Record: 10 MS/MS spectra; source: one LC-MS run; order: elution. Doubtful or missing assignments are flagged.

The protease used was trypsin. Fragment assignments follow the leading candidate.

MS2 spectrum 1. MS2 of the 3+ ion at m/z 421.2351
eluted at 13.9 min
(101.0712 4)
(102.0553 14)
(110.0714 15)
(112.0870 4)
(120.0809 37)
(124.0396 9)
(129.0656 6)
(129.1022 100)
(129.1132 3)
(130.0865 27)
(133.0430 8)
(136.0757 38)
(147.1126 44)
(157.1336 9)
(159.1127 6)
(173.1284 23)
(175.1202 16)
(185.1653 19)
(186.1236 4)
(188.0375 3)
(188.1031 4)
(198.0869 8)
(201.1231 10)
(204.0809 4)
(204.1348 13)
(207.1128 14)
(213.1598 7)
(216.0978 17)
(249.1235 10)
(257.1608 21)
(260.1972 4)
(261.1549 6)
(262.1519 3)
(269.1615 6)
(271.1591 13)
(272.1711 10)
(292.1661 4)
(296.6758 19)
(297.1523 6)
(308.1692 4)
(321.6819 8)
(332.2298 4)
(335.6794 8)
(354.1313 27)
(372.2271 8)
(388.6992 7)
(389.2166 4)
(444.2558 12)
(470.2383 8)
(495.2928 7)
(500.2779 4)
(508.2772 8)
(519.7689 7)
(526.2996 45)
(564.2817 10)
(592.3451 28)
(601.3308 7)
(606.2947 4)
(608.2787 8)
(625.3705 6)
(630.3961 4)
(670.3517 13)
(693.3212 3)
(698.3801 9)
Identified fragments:
| m/z | ion |
|---|---|
| 147.1126 | y1 |
| 204.1348 | y2 |
| 332.2298 | y3 |
| 495.2928 | y4 |
| 592.3451 | y5 |
| 296.6758 | y5 2+ |
| 201.1231 | b2 |
| 444.2558 | b4 |
| 271.1591 | b5 2+ |
| 670.3517 | b6 |
| 335.6794 | b6 2+ |
| 129.1022 | y1-H2O |
| 130.0865 | y1-NH3 |
| 186.1236 | y2-H2O |
| 262.1519 | b5-H2O 2+ |
| 173.1284 | a2 |
| 389.2166 | internal PYK |
| 470.2383 | internal RSPE |
| 102.0553 | Imm-E |
| 112.0870 | Imm-R-NH3 |
| 129.1132 | Imm-R |
| 136.0757 | Imm-Y |
Likeliest peptide: SLRSPEPYKGK (99%)

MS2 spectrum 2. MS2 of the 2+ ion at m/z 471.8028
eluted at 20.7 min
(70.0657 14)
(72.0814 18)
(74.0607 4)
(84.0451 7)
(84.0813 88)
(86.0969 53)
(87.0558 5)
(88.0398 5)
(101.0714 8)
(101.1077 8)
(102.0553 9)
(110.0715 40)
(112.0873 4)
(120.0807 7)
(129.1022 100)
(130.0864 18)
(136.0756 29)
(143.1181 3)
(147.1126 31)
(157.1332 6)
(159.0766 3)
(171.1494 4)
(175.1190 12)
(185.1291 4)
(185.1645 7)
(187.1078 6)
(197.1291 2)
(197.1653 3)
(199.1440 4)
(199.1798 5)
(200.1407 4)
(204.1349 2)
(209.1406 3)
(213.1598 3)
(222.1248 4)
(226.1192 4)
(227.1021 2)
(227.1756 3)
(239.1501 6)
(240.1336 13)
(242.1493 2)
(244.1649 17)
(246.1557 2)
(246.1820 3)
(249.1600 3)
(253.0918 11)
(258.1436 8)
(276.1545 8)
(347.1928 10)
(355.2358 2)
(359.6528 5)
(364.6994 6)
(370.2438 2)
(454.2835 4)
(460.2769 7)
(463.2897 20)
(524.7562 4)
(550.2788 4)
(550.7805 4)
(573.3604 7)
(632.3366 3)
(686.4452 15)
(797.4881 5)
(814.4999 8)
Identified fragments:
| m/z | ion |
|---|---|
| 147.1126 | y1 |
| 276.1545 | y2 |
| 347.1928 | y3 |
| 460.2769 | y4 |
| 573.3604 | y5 |
| 686.4452 | y6 |
| 814.4999 | y7 |
| 370.2438 | b3 |
| 129.1022 | y1-H2O |
| 130.0864 | y1-NH3 |
| 258.1436 | y2-H2O |
| 222.1248 | y4-NH3 2+ |
| 239.1501 | b2-H2O |
| 240.1336 | b2-NH3 |
| 101.1077 | a1 |
| 463.2897 | precursor-NH3 2+ |
| 355.2358 | internal QLL |
| 84.0451 | Imm-E-H2O |
| 84.0813 | Imm-K-NH3 |
| 86.0969 | Imm-L/I |
| 101.0714 | Imm-Q |
| 102.0553 | Imm-E |
Likeliest peptide: KQLLLAEK (99%)

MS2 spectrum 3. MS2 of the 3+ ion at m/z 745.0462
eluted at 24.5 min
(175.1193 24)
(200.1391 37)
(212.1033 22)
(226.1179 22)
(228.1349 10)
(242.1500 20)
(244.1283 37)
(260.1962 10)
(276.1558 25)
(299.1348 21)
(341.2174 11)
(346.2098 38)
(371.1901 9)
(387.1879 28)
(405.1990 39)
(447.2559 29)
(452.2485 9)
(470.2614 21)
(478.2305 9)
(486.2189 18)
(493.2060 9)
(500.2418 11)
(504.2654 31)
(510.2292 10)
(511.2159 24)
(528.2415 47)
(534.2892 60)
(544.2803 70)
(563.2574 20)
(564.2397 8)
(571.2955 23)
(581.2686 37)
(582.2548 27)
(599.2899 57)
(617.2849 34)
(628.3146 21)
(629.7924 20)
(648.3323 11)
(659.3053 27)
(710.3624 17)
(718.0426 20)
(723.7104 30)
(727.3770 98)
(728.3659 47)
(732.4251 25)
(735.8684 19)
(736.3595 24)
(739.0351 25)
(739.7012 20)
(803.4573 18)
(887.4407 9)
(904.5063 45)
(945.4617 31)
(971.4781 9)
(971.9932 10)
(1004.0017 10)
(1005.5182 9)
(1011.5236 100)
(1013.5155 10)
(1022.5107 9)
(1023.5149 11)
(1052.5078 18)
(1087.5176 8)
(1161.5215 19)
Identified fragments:
| m/z | ion |
|---|---|
| 732.4251 | y7 |
| 803.4573 | y8 |
| 904.5063 | y9 |
| 228.1349 | b2 |
| 887.4407 | b7 |
| 1087.5176 | b9 |
| 629.7924 | b11 2+ |
| 371.1901 | b6-NH3 2+ |
| 1023.5149 | b9-CH4SO |
| 200.1391 | a2 |
| 723.7104 | precursor-CH4SO 3+ |
| 739.0351 | precursor-H2O 3+ |
Likeliest peptide: NLQM(ox)RVEAENGATAGKTDLAK (90%)

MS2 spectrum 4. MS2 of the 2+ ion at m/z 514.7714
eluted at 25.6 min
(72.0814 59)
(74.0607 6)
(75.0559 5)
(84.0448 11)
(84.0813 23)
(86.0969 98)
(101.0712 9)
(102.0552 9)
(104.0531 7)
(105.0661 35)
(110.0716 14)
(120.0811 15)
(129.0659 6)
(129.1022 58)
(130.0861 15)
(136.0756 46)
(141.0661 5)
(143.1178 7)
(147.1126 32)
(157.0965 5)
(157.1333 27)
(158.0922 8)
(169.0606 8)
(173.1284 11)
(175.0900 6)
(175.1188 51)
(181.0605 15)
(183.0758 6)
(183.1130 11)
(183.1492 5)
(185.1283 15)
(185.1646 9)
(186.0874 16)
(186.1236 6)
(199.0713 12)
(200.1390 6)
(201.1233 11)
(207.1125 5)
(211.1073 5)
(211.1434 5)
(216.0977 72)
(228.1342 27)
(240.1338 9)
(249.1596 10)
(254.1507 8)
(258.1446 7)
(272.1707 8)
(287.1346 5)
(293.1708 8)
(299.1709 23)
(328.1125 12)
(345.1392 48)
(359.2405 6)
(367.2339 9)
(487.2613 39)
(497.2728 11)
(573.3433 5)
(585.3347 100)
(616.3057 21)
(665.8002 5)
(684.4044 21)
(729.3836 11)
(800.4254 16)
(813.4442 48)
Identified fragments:
| m/z | ion |
|---|---|
| 175.1188 | y1 |
| 359.2405 | y3 |
| 585.3347 | y5 |
| 293.1708 | y5 2+ |
| 684.4044 | y6 |
| 813.4442 | y7 |
| 216.0977 | b2 |
| 345.1392 | b3 |
| 158.0922 | y1-NH3 |
| 199.0713 | b2-NH3 |
| 328.1125 | b3-NH3 |
| 157.1333 | internal AI-CO |
| 185.1283 | internal AI |
| 72.0814 | Imm-V |
| 84.0448 | Imm-E-H2O |
| 86.0969 | Imm-L/I |
| 101.0712 | Imm-Q |
| 102.0552 | Imm-E |
Likeliest peptide: SQEVPEAIR (99%)

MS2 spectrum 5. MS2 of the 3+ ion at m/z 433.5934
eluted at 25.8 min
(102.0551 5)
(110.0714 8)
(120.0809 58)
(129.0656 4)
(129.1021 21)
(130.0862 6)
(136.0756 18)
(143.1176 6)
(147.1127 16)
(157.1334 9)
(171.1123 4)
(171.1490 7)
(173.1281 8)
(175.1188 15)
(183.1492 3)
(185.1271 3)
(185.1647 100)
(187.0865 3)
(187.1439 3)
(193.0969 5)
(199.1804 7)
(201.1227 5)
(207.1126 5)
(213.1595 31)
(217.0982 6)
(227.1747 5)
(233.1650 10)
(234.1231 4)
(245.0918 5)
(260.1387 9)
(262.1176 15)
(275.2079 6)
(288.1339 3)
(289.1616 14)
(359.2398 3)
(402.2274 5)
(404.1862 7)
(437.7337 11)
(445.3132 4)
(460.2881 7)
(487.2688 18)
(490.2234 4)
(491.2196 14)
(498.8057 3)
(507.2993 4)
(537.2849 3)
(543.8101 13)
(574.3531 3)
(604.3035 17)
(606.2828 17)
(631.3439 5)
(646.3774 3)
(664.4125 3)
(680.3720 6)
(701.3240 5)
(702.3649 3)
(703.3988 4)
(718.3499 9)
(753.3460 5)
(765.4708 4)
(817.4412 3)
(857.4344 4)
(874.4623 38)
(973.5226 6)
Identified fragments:
| m/z | ion |
|---|---|
| 147.1127 | y1 |
| 275.2079 | y2 |
| 445.3132 | y4 |
| 574.3531 | y5 |
| 703.3988 | y6 |
| 817.4412 | y7 |
| 874.4623 | y8 |
| 437.7337 | y8 2+ |
| 973.5226 | y9 |
| 487.2688 | y9 2+ |
| 543.8101 | y10 2+ |
| 213.1595 | b2 |
| 129.1021 | y1-H2O |
| 130.0862 | y1-NH3 |
| 857.4344 | y8-NH3 |
| 185.1647 | a2 |
| 143.1176 | internal AV-CO |
| 171.1123 | internal AV |
| 199.1804 | internal IL-CO |
| 227.1747 | internal IL |
| 102.0551 | Imm-E |
Likeliest peptide: VILVGNEEAVKK (99%)

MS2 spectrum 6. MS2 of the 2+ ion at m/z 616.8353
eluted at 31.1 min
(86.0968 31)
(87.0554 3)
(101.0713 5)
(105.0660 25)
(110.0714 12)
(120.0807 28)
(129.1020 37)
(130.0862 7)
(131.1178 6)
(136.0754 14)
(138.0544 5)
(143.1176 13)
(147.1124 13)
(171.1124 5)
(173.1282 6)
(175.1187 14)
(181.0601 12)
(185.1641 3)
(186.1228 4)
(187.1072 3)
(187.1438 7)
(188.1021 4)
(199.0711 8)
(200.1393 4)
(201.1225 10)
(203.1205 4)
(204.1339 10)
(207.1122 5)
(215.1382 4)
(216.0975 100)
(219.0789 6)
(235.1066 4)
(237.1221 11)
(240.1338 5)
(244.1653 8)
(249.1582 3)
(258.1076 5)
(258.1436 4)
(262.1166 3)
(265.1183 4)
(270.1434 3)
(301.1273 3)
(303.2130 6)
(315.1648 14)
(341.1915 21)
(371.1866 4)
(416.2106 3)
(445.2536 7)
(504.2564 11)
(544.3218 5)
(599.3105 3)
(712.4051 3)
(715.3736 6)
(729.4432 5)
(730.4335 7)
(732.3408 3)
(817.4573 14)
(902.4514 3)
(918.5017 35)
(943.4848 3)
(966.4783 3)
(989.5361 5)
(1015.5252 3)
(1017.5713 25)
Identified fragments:
| m/z | ion |
|---|---|
| 147.1124 | y1 |
| 204.1339 | y2 |
| 341.1915 | y3 |
| 504.2564 | y4 |
| 817.4573 | y7 |
| 918.5017 | y8 |
| 1017.5713 | y9 |
| 216.0975 | b2 |
| 315.1648 | b3 |
| 416.2106 | b4 |
| 129.1020 | y1-H2O |
| 130.0862 | y1-NH3 |
| 186.1228 | y2-H2O |
| 187.1072 | y2-NH3 |
| 199.0711 | b2-NH3 |
| 188.1021 | a2 |
| 173.1282 | internal VT-CO |
| 201.1225 | internal VT |
| 301.1273 | internal YH |
| 86.0968 | Imm-L/I |
| 101.0713 | Imm-Q |
| 110.0714 | Imm-H |
| 136.0754 | Imm-Y |
Likeliest peptide: SQVTSLLYHGK (99%)

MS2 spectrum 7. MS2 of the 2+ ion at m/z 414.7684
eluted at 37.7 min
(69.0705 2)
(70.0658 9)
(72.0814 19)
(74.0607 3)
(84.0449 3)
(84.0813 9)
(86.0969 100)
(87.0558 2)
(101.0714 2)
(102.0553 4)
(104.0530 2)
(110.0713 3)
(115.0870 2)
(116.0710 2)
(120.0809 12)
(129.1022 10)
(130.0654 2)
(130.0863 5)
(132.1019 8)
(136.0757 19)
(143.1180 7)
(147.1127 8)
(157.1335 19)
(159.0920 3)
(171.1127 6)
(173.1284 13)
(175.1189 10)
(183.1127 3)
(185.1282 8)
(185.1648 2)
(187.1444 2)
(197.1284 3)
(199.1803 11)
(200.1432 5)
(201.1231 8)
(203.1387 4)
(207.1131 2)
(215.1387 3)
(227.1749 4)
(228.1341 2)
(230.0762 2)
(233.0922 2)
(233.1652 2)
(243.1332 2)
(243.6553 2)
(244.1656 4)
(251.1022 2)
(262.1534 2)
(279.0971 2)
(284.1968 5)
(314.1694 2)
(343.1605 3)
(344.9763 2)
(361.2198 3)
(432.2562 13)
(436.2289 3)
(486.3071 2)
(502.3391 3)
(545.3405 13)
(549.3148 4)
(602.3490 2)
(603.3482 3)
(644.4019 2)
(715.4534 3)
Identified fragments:
| m/z | ion |
|---|---|
| 175.1189 | y1 |
| 262.1534 | y2 |
| 361.2198 | y3 |
| 432.2562 | y4 |
| 545.3405 | y5 |
| 171.1127 | b2 |
| 284.1968 | b3 |
| 143.1180 | a2 |
| 157.1335 | internal IA-CO |
| 185.1282 | internal IA |
| 199.1803 | internal LI-CO |
| 227.1749 | internal LI |
| 72.0814 | Imm-V |
| 86.0969 | Imm-L/I |
Likeliest peptide: LGLIAVSR (50%); alternatively LGIIAVSR (50%)
Leucine and isoleucine cannot be told apart here.

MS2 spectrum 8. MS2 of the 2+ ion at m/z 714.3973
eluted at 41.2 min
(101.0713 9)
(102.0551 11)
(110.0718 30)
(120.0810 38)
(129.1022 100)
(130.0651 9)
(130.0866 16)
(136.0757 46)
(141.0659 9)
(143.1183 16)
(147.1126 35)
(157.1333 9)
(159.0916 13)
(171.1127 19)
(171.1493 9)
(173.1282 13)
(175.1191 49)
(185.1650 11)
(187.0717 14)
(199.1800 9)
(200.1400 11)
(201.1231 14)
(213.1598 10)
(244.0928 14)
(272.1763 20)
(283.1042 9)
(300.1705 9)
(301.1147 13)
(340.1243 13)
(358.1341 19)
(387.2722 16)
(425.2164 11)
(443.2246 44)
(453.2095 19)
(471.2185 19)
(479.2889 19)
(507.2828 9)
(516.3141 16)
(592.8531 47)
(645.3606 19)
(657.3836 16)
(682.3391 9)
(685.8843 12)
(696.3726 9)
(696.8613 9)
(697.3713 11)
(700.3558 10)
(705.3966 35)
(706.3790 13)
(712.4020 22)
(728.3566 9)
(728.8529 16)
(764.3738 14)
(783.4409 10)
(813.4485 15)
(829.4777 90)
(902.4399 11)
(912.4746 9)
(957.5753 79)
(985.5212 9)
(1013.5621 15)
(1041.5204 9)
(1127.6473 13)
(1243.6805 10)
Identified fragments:
| m/z | ion |
|---|---|
| 175.1191 | y1 |
| 387.2722 | y3 |
| 516.3141 | y4 |
| 645.3606 | y5 |
| 829.4777 | y7 |
| 957.5753 | y8 |
| 479.2889 | y8 2+ |
| 592.8531 | y11 2+ |
| 657.3836 | y12 2+ |
| 685.8843 | y13 2+ |
| 244.0928 | b3 |
| 301.1147 | b4 |
| 358.1341 | b5 |
| 471.2185 | b6 |
| 712.4020 | b8 |
| 783.4409 | b9 |
| 912.4746 | b10 |
| 1041.5204 | b11 |
| 283.1042 | b4-H2O |
| 340.1243 | b5-H2O |
| 453.2095 | b6-H2O |
| 443.2246 | a6 |
| 705.3966 | precursor-H2O 2+ |
| 143.1183 | internal GI-CO |
| 171.1127 | internal GI |
| 185.1650 | internal VL-CO |
| 187.0717 | internal GE |
| 213.1598 | internal VL |
| 102.0551 | Imm-E |
Likeliest peptide: GGEGGIKLAEEVLR (50%); alternatively GGEGGIKLAEEVIR (50%)
Leucine and isoleucine cannot be told apart here.

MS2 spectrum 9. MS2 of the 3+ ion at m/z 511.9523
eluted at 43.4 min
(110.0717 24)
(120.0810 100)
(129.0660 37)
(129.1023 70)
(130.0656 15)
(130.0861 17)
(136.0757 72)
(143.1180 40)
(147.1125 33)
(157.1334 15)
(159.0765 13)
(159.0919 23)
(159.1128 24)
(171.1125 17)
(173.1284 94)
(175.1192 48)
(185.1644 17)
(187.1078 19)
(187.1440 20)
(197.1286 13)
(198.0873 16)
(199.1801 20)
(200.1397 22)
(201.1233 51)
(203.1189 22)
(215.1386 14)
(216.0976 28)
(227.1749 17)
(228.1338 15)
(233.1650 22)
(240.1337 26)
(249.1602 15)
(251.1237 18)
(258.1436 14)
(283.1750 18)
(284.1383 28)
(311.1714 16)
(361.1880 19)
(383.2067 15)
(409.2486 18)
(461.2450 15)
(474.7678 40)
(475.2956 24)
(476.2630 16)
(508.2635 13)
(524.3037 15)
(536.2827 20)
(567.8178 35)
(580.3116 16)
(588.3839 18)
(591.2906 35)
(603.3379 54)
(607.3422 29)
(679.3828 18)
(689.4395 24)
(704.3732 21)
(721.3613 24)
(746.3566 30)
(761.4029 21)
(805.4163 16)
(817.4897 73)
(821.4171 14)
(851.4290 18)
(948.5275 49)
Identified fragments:
| m/z | ion |
|---|---|
| 175.1192 | y1 |
| 475.2956 | y4 |
| 588.3839 | y5 |
| 817.4897 | y8 |
| 409.2486 | y8 2+ |
| 948.5275 | y9 |
| 474.7678 | y9 2+ |
| 524.3037 | y10 2+ |
| 567.8178 | y11 2+ |
| 603.3379 | y12 2+ |
| 129.0660 | b2 |
| 216.0976 | b3 |
| 198.0873 | b3-H2O |
| 311.1714 | b4-H2O |
| 240.1337 | internal ASV-H2O |
| 258.1436 | internal ASV |
Likeliest peptide: GASLASVMGATLATKR (99%)

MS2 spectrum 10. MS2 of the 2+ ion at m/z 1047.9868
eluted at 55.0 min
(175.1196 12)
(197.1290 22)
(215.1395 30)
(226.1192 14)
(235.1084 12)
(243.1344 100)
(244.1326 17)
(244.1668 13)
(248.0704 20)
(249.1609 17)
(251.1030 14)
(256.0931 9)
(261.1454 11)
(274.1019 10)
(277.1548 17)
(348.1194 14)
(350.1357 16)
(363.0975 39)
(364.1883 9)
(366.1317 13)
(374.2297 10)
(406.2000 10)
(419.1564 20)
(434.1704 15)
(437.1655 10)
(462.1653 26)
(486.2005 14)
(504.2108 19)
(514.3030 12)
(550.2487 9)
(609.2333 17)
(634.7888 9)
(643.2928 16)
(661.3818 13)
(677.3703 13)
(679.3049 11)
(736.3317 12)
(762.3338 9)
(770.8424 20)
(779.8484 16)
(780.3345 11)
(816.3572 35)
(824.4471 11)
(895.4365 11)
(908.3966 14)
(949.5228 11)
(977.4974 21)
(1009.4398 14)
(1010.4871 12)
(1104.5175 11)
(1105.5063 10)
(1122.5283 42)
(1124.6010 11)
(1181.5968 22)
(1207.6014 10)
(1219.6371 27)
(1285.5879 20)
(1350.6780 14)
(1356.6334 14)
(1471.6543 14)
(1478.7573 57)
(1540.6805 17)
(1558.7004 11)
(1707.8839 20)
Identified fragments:
| m/z | ion |
|---|---|
| 261.1454 | y2 |
| 374.2297 | y3 |
| 248.0704 | b2 |
| 363.0975 | b3 |
| 462.1653 | b4 |
| 609.2333 | b5 |
| 908.3966 | b8 |
| 1009.4398 | b9 |
| 1122.5283 | b10 |
| 1285.5879 | b11 |
| 643.2928 | b11 2+ |
| 1356.6334 | b12 |
| 1471.6543 | b13 |
| 736.3317 | b13 2+ |
| 1558.7004 | b14 |
| 779.8484 | b14 2+ |
| 243.1344 | y2-H2O |
| 1104.5175 | b10-H2O |
| 1105.5063 | b10-NH3 |
| 634.7888 | b11-NH3 2+ |
| 1540.6805 | b14-H2O |
| 770.8424 | b14-H2O 2+ |
| 434.1704 | a4 |
| 197.1290 | internal TL-H2O |
| 215.1395 | internal TL |
| 235.1084 | internal YA |
| 249.1609 | internal LY-CO |
| 251.1030 | internal SY |
| 256.0931 | internal ADS-H2O |
| 274.1019 | internal ADS |
| 277.1548 | internal LY |
| 348.1194 | internal DSY-H2O |
| 350.1357 | internal YAD |
| 364.1883 | internal SYL |
| 366.1317 | internal DSY |
| 406.2000 | internal YLE |
| 437.1655 | internal YADS |
Likeliest peptide: SC(cam)DVFKGNTLYADSYLEI (99%)